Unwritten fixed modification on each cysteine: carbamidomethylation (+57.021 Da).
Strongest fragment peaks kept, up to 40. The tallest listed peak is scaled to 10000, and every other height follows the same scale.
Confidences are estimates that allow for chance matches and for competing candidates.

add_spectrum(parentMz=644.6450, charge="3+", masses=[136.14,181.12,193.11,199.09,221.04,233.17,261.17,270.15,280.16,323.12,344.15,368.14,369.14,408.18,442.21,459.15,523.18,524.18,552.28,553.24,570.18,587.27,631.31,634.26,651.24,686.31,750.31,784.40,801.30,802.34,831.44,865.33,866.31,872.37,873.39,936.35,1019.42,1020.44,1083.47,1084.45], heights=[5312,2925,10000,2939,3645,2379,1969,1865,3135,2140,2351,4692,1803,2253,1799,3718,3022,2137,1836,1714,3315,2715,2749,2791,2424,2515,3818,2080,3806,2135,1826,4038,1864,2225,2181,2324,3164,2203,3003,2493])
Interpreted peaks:
a2 193.11
Y immonium 136.14
b3 368.14
y7 865.33
y6 or b7 750.31
b2 221.04
y4 523.18
y9 1083.47
y5-NH3 634.26
b6-H2O 631.31
y9 iso1 1084.45
y5 651.24
y8 936.35
y3 408.18
y7 iso1 866.31
b5 552.28
b8-H2O 831.44
Best candidate: GYFIAPTVFADVQDNM(+15.99)K
Certainty: almost certain
PTMs: oxidation on M16; Chemical formula: C88H130N20O27S; Monoisotopic mass: 1930.9135 Da; Error: -0.2 ppm; Explained intensity: 50%; From protein: Aldehyde dehydrogenase (Acceptor) (Tery_2599, Q111M9); Protein positions: 373-389; Protein's organism: Trichodesmium erythraeum; Neutral mass: 1930.913 Da

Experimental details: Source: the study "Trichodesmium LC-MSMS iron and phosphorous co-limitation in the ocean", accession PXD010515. The sample is from Trichodesmium erythraeum IMS101. Experimental condition: strain: IMS101. Enzyme used for proteolysis: trypsin. Instrument | Orbitrap Fusion. Expect fragment mass errors of up to 0.5 m/z.